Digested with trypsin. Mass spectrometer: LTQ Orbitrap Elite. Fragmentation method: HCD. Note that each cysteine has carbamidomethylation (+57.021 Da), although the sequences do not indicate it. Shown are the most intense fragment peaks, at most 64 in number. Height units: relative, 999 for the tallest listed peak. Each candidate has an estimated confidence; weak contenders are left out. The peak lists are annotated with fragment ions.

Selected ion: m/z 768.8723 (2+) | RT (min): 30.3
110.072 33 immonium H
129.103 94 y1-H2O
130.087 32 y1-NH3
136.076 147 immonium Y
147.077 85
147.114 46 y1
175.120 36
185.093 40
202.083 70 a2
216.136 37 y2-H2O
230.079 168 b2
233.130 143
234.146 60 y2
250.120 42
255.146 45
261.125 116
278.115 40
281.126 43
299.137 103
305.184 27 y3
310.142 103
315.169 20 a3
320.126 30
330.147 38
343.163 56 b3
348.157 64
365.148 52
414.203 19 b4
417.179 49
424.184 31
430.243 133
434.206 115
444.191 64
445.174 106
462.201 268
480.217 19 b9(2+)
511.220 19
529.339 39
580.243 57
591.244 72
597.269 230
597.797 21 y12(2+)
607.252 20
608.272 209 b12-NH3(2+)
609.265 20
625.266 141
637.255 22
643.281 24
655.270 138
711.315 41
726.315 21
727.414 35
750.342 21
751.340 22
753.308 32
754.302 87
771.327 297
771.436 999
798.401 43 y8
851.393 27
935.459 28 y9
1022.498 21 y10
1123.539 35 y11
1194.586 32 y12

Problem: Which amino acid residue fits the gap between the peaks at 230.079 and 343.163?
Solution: A gap of 113.084 fits leucine or isoleucine (L/I), residue mass 113.084.

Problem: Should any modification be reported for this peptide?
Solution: No, there is none to report.

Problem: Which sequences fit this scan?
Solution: DNIATSHGYTTAASK
Conf.: 99%

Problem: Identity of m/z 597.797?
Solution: m/z 597.797 is y12(2+): the last 12 residues (ATSHGYTTAASK), charge 2+.